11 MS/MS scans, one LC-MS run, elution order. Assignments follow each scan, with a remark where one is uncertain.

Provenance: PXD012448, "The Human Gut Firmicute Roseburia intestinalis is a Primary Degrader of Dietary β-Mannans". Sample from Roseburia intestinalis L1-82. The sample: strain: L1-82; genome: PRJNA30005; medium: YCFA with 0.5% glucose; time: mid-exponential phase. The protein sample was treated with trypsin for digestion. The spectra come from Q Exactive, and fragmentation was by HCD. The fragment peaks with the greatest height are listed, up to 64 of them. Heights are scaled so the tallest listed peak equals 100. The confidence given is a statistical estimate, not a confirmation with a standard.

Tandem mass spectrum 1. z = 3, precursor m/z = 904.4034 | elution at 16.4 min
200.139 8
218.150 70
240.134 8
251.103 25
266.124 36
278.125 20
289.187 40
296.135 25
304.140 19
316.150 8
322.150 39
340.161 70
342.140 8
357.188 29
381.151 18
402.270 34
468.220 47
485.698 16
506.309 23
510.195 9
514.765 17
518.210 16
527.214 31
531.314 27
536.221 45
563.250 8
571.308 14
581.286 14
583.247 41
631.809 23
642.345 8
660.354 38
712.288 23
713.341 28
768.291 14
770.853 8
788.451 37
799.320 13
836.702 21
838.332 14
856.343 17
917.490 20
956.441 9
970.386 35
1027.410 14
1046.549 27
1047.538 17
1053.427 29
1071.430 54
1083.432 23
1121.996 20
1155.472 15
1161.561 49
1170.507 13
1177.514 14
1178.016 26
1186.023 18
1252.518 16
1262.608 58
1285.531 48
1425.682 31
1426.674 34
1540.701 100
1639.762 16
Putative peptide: TTHQDESGNTVDYTDEEKEELAAK via the M+1 peak (firm, 99%)
Bond coverage: 20 of 23 | Precursor neutral mass: 2710.188 Da (M+1 peak) | Order not shown by the fragments: D15-E16, A23-K24
What each peak is: y(2) +AK 218.150, y(3) +A 289.187, y(4) +L 402.270, y(5) +E 531.314, y(6) +E 660.354, y(7) +K 788.451, y(8) +E 917.490, y(10) +DE 1161.561, y(10)(2+) 581.286, y(11) +T 1262.608, y(11)(2+) 631.809, y(12) +Y 1425.682, y(12)(2+) 713.341, y(13) +D 1540.701, y(13)(2+) 770.853, y(14) +V 1639.762, y(17)(2+) +GNT 956.441, y(20)(2+) +DES 1121.996, y(21)(2+) +Q 1186.023, y(22)(3+) +H 836.702, b(3) +TTH 340.161, b(4) +Q 468.220, b(5) +D 583.247, b(6) +E 712.288, b(7) +S 799.320, b(8) +G 856.343, b(9) +N 970.386, b(9)(2+) 485.698, b(10) +T 1071.430, b(10)(2+) 536.221, b(11) +V 1170.507, b(12) +D 1285.531, y(2)-H2O 200.139, y(6)-H2O 642.345, y(9)-H2O(2+) 514.765, y(21)-NH3(2+) 1177.514, b(3)-H2O 322.150, b(8)-H2O 838.332, b(10)-H2O 1053.427, b(10)-H2O(2+) 527.214, internal HQ 266.124, internal TVD 316.150, internal HQD 381.151, internal HQDE 510.195, y(21)-NH3(2+) M+1 1178.016, y(12) M+1 1426.674

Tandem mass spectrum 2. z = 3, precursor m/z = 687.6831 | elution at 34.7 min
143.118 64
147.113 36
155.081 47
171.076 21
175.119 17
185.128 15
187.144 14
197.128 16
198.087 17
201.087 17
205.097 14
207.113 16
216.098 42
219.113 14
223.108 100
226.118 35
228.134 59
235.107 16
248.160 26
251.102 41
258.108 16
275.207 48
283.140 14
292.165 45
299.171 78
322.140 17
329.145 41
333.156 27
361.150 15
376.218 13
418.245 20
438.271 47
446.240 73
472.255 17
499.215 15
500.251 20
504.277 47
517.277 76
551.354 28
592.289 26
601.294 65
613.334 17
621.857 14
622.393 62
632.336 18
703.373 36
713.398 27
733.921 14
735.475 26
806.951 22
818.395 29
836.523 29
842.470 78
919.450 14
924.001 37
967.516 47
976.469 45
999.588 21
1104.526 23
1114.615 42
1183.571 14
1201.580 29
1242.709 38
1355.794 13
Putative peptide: [Carbamidomethyl]-LGAFALTEPGAGTDAQGAQTK (fair, 70%) / another sequence or form (speculative, 30%)
Precursor neutral mass: 2060.027 Da
What each peak is: y(1) +K 147.113, y(2) +T 248.160, y(3) +Q 376.218, y(5) +GA 504.277, y(6) +Q 632.336, y(7) +A 703.373, y(8) +D 818.395, y(9) +T 919.450, y(10) +G 976.469, y(12) +GA 1104.526, y(13) +P 1201.580, y(13)(2+) 601.294, b(2) +[Carbamidomethyl]-LG 228.134, b(3) +A 299.171, b(4) +F 446.240, b(5) +A 517.277, y(13)-H2O 1183.571, y(13)-H2O(2+) 592.289, b(7)-H2O 713.398, a(1) 143.118, a(4) 418.245, internal PGA 226.118, internal PGAG 283.140, internal PGAGTD 499.215

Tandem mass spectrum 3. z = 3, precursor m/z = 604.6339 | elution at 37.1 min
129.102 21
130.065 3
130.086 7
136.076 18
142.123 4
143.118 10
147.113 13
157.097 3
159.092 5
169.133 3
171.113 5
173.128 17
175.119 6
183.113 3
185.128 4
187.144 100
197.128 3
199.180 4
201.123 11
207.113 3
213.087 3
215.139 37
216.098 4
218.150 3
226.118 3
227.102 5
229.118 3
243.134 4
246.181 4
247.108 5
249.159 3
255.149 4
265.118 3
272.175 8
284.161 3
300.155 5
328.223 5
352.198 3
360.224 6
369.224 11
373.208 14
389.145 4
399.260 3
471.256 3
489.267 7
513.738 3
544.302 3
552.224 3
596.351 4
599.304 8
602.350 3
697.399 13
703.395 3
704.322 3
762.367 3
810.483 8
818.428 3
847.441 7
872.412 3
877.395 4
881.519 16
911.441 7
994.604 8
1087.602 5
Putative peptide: TVTVETFGVDYPEPEK via the M+1 peak (good, 90%)
Bond coverage: 6 of 15 | Protein: Peptidyl-prolyl cis-trans isomerase (ppiB, C7G6M5) | Precursor neutral mass: 1810.880 Da (M+1 peak) | Order not shown by the fragments: T1-V2, T3-V9, P12-E13, P14-E15
What each peak is: y(1) +K 147.113, y(3) +PE 373.208, y(5) +PE 599.304, y(5)(2+) 300.155, y(6) +Y 762.367, y(7) +D 877.395, b(2) +TV 201.123, y(1)-H2O 129.102, y(1)-NH3 130.086, b(2)-H2O 183.113, b(3)-H2O 284.161, a(2) 173.128, imm. Y 136.076

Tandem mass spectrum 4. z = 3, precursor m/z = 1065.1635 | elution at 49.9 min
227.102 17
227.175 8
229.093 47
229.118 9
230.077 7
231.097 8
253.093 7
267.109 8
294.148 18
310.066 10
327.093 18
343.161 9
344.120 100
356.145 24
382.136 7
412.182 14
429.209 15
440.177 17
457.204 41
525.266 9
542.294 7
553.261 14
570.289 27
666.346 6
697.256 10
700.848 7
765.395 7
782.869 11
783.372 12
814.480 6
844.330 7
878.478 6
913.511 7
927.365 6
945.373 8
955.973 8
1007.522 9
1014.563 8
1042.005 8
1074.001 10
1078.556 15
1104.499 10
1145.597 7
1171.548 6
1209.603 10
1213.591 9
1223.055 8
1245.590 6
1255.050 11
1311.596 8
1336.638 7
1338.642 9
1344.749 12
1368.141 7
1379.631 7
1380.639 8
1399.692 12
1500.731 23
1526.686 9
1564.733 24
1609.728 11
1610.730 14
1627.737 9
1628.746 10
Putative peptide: NNDILIWDHEEFTPEEMAEIRDSLKM[Oxidation] via the M+2 peak (firm, 99%)
Bond coverage: 16 of 25 | Precursor neutral mass: 3192.469 Da (M+2 peak) | Order not shown by the fragments: W7-D8, H9-E11, P14-E15, R21-L24, K25-M26
What each peak is: y(2) +KM[Oxidation] 294.148, y(6) 765.395, y(7) +I 878.478, y(8) +E 1007.522, y(9) +A 1078.556, y(10) +M 1209.603, y(11) +E 1338.642, y(13) +PE 1564.733, y(13)(2+) 782.869, y(18)(2+) 1104.499, y(20)(2+) +WD 1255.050, y(21)(2+) +I 1311.596, y(22)(2+) +L 1368.141, b(2) +NN 229.093, b(3) +D 344.120, b(4) +I 457.204, b(5) +L 570.289, b(11) 1379.631, b(12) +F 1526.686, b(13) +T 1627.737, y(7)-CH4SO 814.480, y(9)-CH4SO 1014.563, y(10)-CH4SO 1145.597, y(13)-CH4SO 1500.731, y(20)-CH4SO(2+) 1223.055, b(3)-NH3 327.093, b(4)-NH3 440.177, b(5)-NH3 553.261, b(6)-NH3 666.346, b(13)-H2O 1609.728, b(13)-NH3 1610.730, a(4) 429.209, a(5) 542.294, internal PE 227.102, internal IL 227.175, internal DI 229.118, internal ND 230.077, internal DH 253.093, internal HE 267.109, internal NDI 343.161, internal PEE 356.145, internal DHE 382.136, y(13)(2+) M+1 783.372, b(11) M+1 1380.639, b(13) M+1 1628.746

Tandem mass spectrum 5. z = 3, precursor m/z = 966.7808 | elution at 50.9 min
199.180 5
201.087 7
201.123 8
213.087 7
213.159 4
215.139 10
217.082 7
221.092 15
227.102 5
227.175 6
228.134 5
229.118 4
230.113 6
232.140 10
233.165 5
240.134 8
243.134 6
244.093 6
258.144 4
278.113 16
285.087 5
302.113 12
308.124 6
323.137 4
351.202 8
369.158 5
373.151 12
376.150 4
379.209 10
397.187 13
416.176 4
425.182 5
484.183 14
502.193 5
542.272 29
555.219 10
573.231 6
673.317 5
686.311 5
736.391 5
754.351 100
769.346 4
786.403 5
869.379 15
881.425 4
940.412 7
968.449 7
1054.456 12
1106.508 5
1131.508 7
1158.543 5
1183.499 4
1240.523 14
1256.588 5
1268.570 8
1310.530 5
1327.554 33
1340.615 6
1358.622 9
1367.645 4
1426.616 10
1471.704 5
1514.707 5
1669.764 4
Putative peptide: EAWDALTDAQKELVSGENADPDYFGR via the M+1 peak (firm, 99%)
Bond coverage: 16 of 25 | Protein: Cobalt chelatase (CbiK) (cbiK, C7GBL6) | Precursor neutral mass: 2897.321 Da (M+1 peak) | Order not shown by the fragments: E1-A2, W3-D4, T7-E12, P21-D22, G25-R26
What each peak is: y(2) +GR 232.140, y(3) +F 379.209, y(4) +Y 542.272, y(6) +PD 754.351, y(7) +D 869.379, y(8) +A 940.412, y(9) +N 1054.456, y(10) +E 1183.499, y(11) +G 1240.523, y(12) +S 1327.554, y(13) +V 1426.616, y(20)(2+) 1106.508, b(2) +EA 201.087, b(4) +WD 502.193, b(5) +A 573.231, b(6) +L 686.311, b(12) 1358.622, b(13) +L 1471.704, y(12)-NH3 1310.530, b(3)-H2O 369.158, b(4)-H2O 484.183, b(5)-H2O 555.219, b(7)-H2O 769.346, b(12)-H2O 1340.615, internal DP 213.087, internal LV 213.159, internal LT 215.139, internal TD 217.082, internal KE-H2O 240.134, internal EL 243.134, internal EN 244.093, internal KE 258.144, internal WD 302.113, internal AWD 373.151, internal PDY 376.150, internal TDAQ 416.176

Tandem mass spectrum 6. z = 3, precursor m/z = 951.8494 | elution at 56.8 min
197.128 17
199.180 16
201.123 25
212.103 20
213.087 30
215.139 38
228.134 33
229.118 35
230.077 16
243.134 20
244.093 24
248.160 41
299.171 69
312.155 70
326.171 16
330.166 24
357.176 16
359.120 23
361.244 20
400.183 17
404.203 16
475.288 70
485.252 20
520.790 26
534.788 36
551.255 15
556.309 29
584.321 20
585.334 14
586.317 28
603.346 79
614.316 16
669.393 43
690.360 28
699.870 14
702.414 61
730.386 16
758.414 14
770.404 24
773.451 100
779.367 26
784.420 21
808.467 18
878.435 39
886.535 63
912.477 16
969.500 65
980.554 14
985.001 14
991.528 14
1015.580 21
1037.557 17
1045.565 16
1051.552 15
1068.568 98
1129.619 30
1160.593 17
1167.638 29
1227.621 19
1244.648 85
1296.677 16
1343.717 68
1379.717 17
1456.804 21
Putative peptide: NAIKELN[Deamidated]GAGVVETLVDNEIAVQNLTK (firm, 98%)
Bond coverage: 21 of 26 | Protein: Selenium metabolism protein YedF (yedF, C7GB18) | Precursor neutral mass: 2852.526 Da | Order not shown by the fragments: N1-I3, K4-E5, G8-A9, T26-K27
What each peak is: y(2) +TK 248.160, y(3) +L 361.244, y(4) +N 475.288, y(5) +Q 603.346, y(6) +V 702.414, y(7) +A 773.451, y(8) +I 886.535, y(9) +E 1015.580, y(10) +N 1129.619, y(11) +D 1244.648, y(12) +V 1343.717, y(13) +L 1456.804, b(3) +NAI 299.171, b(5) +KE 556.309, b(6) +L 669.393, b(7) +N[Deamidated] 784.420, b(9) +GA 912.477, b(10) +G 969.500, b(10)(2+) 485.252, b(11) +V 1068.568, b(11)(2+) 534.788, b(12) +V 1167.638, b(12)(2+) 584.321, b(13) +E 1296.677, y(5)-H2O 585.334, y(5)-NH3 586.317, y(11)-NH3 1227.621, y(11)-NH3(2+) 614.316, b(14)-H2O 1379.717, b(14)-H2O(2+) 690.360, internal TL-H2O 197.128, internal LN[Deamidated]-CO 201.123, internal TL 215.139, internal VQ 228.134, internal LN[Deamidated] 229.118, internal DN 230.077, internal EL 243.134, internal NE 244.093, internal VET-H2O 312.155, internal VET 330.166, internal NEI 357.176, internal DNE 359.120

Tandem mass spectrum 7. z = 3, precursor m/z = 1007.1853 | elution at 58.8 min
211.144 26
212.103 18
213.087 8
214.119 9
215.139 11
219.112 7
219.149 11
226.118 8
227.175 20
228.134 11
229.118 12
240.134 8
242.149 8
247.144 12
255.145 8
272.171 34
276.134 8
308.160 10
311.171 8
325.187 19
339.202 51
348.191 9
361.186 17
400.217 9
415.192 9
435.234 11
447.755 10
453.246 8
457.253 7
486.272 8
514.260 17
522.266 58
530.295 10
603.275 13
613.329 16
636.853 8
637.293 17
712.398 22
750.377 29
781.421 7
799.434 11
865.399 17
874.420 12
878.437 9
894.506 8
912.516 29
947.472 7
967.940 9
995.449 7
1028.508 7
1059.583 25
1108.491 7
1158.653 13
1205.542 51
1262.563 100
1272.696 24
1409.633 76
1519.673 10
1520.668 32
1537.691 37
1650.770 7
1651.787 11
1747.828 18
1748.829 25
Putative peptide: NN[Deamidated]GKVVVSIFVNPIQFGPNEDLDSYPR (good, 95%) / N[Deamidated]NGKVVVSIFVNPIQFGPNEDLDSYPR (speculative, 5%)
The site of the modification is ambiguous.
Bond coverage: 21 of 26 | Protein: Pantothenate synthetase (panC, C7GCJ0) | Precursor neutral mass: 3018.534 Da | Order not shown by the fragments: N1-K4, N19-E20, P26-R27
What each peak is for the first candidate: y(2) +PR 272.171, y(3) +Y 435.234, y(4) +S 522.266, y(5) +D 637.293, y(6) +L 750.377, y(7) +D 865.399, y(9) +NE 1108.491, y(10) +P 1205.542, y(10)(2+) 603.275, y(11) +G 1262.563, y(12) +F 1409.633, y(13) +Q 1537.691, y(14) +I 1650.770, y(15) +P 1747.828, y(15)(2+) 874.420, b(4) 415.192, b(5) +V 514.260, b(6) +V 613.329, b(7) +V 712.398, b(8) +S 799.434, b(8)(2+) 400.217, b(9) +I 912.516, b(10) +F 1059.583, b(10)(2+) 530.295, b(11) +V 1158.653, b(12) +N 1272.696, b(12)(2+) 636.853, y(2)-NH3 255.145, y(13)-H2O 1519.673, y(13)-NH3 1520.668, b(7)-NH3(2+) 348.191, b(8)-H2O 781.421, b(9)-H2O 894.506, b(9)-H2O(2+) 447.755, internal PI 211.144, internal NP 212.103, internal VN 214.119, internal FV-CO 219.149, internal DL 229.118, internal IQ 242.149, internal FV 247.144, internal QF 276.134, internal VNP 311.171, internal NPI 325.187, internal PIQ 339.202, internal FVN 361.186, internal NPIQ 453.246, internal PIQF 486.272, y(14) M+1 1651.787, y(15) M+1 1748.829

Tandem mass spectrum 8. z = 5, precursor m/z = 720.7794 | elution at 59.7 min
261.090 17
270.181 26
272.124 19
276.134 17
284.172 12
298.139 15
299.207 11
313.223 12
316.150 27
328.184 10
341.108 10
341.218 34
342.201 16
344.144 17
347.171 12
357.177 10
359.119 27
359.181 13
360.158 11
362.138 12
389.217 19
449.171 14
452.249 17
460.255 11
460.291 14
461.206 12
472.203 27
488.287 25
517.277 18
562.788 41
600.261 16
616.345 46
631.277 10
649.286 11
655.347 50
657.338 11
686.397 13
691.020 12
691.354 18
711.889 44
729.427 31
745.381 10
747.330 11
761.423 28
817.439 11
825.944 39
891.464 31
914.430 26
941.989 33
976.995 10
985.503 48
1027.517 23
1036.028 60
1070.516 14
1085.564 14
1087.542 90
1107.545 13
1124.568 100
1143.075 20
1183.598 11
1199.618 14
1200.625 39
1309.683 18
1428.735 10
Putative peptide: VGLAFQIQDDILDVTSTMEVLGKPIGSDEKNHK via the M+2 peak (firm, 99%)
Bond coverage: 22 of 32 | Protein: Farnesyl diphosphate synthase (RIL182_01733, C7GCD1) | Precursor neutral mass: 3598.861 Da (M+2 peak) | Order not shown by the fragments: V1-L3, Q8-D10, G22-K23, G26-D28, E29-N31, H32-K33
What each peak is: y(2) +HK 284.172, y(5) +EKN 655.347, y(8) +GSD 914.430, y(9) +I 1027.517, y(10) +P 1124.568, y(10)(2+) 562.788, y(12) +GK 1309.683, y(13)(2+) +L 711.889, y(14)(2+) +V 761.423, y(15)(2+) +E 825.944, y(16)(2+) +M 891.464, y(17)(2+) +T 941.989, y(18)(2+) +S 985.503, y(18)(3+) 657.338, y(19)(2+) +T 1036.028, y(19)(3+) 691.020, y(20)(2+) +V 1085.564, y(21)(2+) +D 1143.075, y(22)(2+) +L 1199.618, b(3) +VGL 270.181, b(4) +A 341.218, b(5) +F 488.287, b(6) +Q 616.345, b(7) +I 729.427, b(10) +QDD 1087.542, b(11) +I 1200.625, b(13) +LD 1428.735, y(10)-NH3 1107.545, y(18)-NH3(2+) 976.995, b(10)-NH3 1070.516, b(11)-NH3 1183.598, a(4) 313.223, a(5) 460.291, internal ME 261.090, internal FQ 276.134, internal DVT-H2O 298.139, internal LGK 299.207, internal DVT 316.150, internal LDV 328.184, internal DIL 342.201, internal DDI 344.144, internal AFQ 347.171, internal IQD 357.177, internal QDD 359.119, internal MEV 360.158, internal TME 362.138, internal FQI 389.217, internal STME 449.171, internal LAFQ 460.255, internal TMEV 461.206, internal IQDD 472.203, internal FQIQ 517.277, y(19)(3+) M+1 691.354

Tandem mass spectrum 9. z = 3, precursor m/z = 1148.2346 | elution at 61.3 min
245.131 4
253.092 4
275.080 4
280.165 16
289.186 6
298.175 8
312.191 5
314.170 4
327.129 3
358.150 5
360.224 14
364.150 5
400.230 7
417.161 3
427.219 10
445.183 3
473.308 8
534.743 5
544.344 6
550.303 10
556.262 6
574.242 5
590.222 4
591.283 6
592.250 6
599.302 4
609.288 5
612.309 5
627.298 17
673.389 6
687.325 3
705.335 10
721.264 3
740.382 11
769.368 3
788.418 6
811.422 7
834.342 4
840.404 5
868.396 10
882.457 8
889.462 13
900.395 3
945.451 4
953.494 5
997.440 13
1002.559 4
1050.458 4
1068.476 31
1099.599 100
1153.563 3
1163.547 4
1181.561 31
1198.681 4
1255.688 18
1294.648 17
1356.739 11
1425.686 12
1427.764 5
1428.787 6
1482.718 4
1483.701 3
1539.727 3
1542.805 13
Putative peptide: YGHSFLYEAILMGGC[Carbamidomethyl]SIDATGVPLTDEAIAAAK via the M+1 peak (firm, 99%)
Bond coverage: 24 of 32 | Precursor neutral mass: 3441.682 Da (M+1 peak) | Order not shown by the fragments: Y1-H3, C15-I17, G21-V22, P23-L24, A31-K33
What each peak is: y(3) +AAK 289.186, y(4) +A 360.224, y(5) +I 473.308, y(6) +A 544.344, y(7) +E 673.389, y(8) +D 788.418, y(9) +T 889.462, y(11) +PL 1099.599, y(11)(2+) 550.303, y(13) +GV 1255.688, y(14) +T 1356.739, y(15) +A 1427.764, y(16) +D 1542.805, b(3) +YGH 358.150, b(4) +S 445.183, b(5) +F 592.250, b(6) +L 705.335, b(7) +Y 868.396, b(8) +E 997.440, b(9) +A 1068.476, b(9)(2+) 534.743, b(10) +I 1181.561, b(10)(2+) 591.283, b(11) +L 1294.648, b(12) +M 1425.686, b(13) +G 1482.718, b(14) +G 1539.727, b(5)-H2O 574.242, b(6)-H2O 687.325, b(9)-H2O 1050.458, b(10)-H2O 1163.547, a(7) 840.404, a(10) 1153.563, internal LM 245.131, internal GGC[Carbamidomethyl] 275.080, internal PLT 312.191, internal EAI 314.170, internal YEA 364.150, internal TDEA 417.161, internal PLTD 427.219, internal PLTDE 556.262, internal PLTDEA 627.298

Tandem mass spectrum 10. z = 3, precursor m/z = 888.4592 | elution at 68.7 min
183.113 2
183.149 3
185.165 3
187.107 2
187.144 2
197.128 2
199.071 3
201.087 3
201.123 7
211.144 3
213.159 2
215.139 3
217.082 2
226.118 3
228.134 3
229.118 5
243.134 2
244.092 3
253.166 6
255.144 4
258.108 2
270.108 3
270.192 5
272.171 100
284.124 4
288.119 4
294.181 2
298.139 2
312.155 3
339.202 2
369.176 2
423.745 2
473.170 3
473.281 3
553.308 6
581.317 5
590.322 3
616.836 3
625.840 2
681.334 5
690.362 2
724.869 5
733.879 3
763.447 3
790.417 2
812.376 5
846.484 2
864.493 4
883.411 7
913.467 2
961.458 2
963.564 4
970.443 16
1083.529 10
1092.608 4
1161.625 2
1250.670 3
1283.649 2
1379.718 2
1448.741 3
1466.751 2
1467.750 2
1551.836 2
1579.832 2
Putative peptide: IRPGEPLTVESAESLISAMFFDPR via the M+1 peak (firm, 99%)
Bond coverage: 16 of 23 | Protein: DNA-directed RNA polymerase subunit beta (rpoB, C7GG93) | Precursor neutral mass: 2662.356 Da (M+1 peak) | Order not shown by the fragments: I1-R2, P3-E5, P6-L7, F20-D22, P23-R24
What each peak is: y(2) +PR 272.171, y(5) +FFD 681.334, y(6) +M 812.376, y(7) +A 883.411, y(8) +S 970.443, y(9) +I 1083.529, y(11) +SL 1283.649, b(2) +IR 270.192, b(5) +PGE 553.308, b(7) +PL 763.447, b(8) +T 864.493, b(9) +V 963.564, b(10) +E 1092.608, b(11)(2+) +S 590.322, b(12) +A 1250.670, b(12)(2+) 625.840, b(13) +E 1379.718, b(13)(2+) 690.362, b(14) +S 1466.751, b(14)(2+) 733.879, b(15) +L 1579.832, b(15)(2+) 790.417, y(2)-NH3 255.144, b(2)-NH3 253.166, b(8)-H2O 846.484, b(8)-H2O(2+) 423.745, b(9)-H2O(2+) 473.281, b(11)-H2O 1161.625, b(11)-H2O(2+) 581.317, b(12)-H2O(2+) 616.836, b(14)-H2O 1448.741, b(14)-H2O(2+) 724.869, a(15) 1551.836, internal TV-H2O 183.113, internal PL-CO 183.149, internal LT-CO 187.144, internal LT-H2O 197.128, internal ES-H2O 199.071, internal AE 201.087, internal TV 201.123, internal PL 211.144, internal LT 215.139, internal ES 217.082, internal VE 229.118, internal ESA-H2O 270.108, internal PGE 284.124, internal ESA 288.119, b(14) M+1 1467.750

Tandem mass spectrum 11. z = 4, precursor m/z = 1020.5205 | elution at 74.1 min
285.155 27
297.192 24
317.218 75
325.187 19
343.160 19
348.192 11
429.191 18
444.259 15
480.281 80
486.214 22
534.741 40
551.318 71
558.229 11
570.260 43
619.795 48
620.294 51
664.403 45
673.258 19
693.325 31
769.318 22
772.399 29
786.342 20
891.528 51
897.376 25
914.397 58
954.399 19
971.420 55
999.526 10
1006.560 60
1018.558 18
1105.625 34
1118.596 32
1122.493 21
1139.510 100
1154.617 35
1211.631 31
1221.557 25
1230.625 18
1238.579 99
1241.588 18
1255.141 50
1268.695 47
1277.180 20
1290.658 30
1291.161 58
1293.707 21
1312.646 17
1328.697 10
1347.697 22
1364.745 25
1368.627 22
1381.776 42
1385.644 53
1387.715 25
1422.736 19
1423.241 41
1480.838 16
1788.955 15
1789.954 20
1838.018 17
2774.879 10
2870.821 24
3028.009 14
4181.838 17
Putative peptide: WGNAEDLQGPAVFLASDASNFVNGHVLYVDGGILAYIGK via the M+1 peak (firm, 98%)
Bond coverage: 24 of 38 | Protein: Gluconate 5-dehydrogenase (gno, C7G7L0) | Precursor neutral mass: 4078.053 Da (M+1 peak) | Order not shown by the fragments: W1-A4, P10-A11, D17-A18, S19-V22, N23-H25, G31-I33, I37-K39
What each peak is: y(3) +IGK 317.218, y(4) +Y 480.281, y(5) +A 551.318, y(6) +L 664.403, y(9) +GGI 891.528, y(10) +D 1006.560, y(11) +V 1105.625, y(12) +Y 1268.695, y(13) +L 1381.776, y(14) +V 1480.838, y(17) +NGH 1788.955, y(21)(2+) 1118.596, y(23)(2+) +DA 1211.631, y(24)(2+) +S 1255.141, y(25)(2+) +A 1290.658, b(4) 429.191, b(5) +E 558.229, b(6) +D 673.258, b(7) +L 786.342, b(8) +Q 914.397, b(9) +G 971.420, b(11) +PA 1139.510, b(12) +V 1238.579, b(13) +F 1385.644, y(13)-NH3 1364.745, b(7)-NH3 769.318, b(8)-NH3 897.376, b(9)-NH3 954.399, b(11)-NH3 1122.493, b(12)-NH3 1221.557, b(13)-NH3 1368.627, internal GPAV 325.187, internal DGGI 343.160, internal LAY 348.192, y(25)(2+) M+1 1291.161, y(17) M+1 1789.954